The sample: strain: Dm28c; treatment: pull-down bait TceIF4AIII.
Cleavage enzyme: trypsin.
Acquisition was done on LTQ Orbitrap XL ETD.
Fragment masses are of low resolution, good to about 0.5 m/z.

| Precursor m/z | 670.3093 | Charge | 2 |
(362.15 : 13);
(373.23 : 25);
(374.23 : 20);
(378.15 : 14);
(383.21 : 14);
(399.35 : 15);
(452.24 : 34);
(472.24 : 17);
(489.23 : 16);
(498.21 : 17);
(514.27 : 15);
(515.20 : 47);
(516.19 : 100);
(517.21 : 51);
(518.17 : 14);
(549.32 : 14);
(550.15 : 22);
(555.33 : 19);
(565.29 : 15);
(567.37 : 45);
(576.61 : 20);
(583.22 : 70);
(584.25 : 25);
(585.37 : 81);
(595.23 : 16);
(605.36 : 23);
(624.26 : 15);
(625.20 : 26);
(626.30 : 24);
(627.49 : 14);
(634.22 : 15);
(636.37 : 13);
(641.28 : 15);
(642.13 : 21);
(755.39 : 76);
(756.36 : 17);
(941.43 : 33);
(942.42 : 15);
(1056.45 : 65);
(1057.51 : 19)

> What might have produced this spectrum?
GLIDGETSDYNR
Certainty: 0.99

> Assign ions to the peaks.
378.15 (y6^2); 399.35 (b4); 452.24 (y3); 549.32 (y4-H2O); 567.37 (y4); 585.37 (b6); 642.13 (y11^2); 755.39 (y6); 756.36 (y6 M+1); 941.43 (y8); 942.42 (y8 M+1); 1056.45 (y9); 1057.51 (y9 M+1)